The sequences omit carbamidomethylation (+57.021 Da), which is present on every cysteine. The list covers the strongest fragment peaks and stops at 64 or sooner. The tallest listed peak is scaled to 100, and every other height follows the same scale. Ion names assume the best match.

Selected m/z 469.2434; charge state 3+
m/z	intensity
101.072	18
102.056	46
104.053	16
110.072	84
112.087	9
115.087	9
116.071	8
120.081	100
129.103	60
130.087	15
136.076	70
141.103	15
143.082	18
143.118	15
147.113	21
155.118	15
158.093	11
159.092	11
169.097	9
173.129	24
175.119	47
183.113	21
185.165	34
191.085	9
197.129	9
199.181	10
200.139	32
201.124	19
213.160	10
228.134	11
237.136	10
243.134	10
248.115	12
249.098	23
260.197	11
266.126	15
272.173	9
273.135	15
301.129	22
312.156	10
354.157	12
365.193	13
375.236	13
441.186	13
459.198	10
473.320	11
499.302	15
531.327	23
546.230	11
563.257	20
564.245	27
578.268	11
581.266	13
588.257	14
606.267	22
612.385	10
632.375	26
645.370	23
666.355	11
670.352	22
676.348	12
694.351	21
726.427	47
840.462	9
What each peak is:
- 175.119: y1+ +R
- 375.236: y3+ +SL
- 531.327: y5+ +GV
- 632.375: y6+ +T
- 301.129: b2+ +HY
- 459.198: b4+ +AS
- 606.267: b5+ +F
- 158.093: y1-NH3+
- 354.157: b3-H2O+
- 441.186: b4-H2O+
- 588.257: b5-H2O+
- 273.135: a2+
- 578.268: a5+
- 110.072: immonium H
- 112.087: immonium R-NH3
- 120.081: immonium F
- 136.076: immonium Y
Candidates: {"HYASFPATGVSLR": "99%"}
Formula: C64H96N18O18; Calculated monoisotopic mass: 1404.7150 Da; Precursor mass error: -4.7 ppm; Backbone bonds with an ion: 7 of 12; Source protein: Protein-serine/threonine kinase (stk-48, Q7SCC3); Residues: 15-27; Species: Neurospora crassa; Measured neutral mass: 1404.708 Da

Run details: The sample material stems from Neurospora crassa. The proteins underwent trypsin digestion. The mass spectrometer used for acquisition was Q Exactive.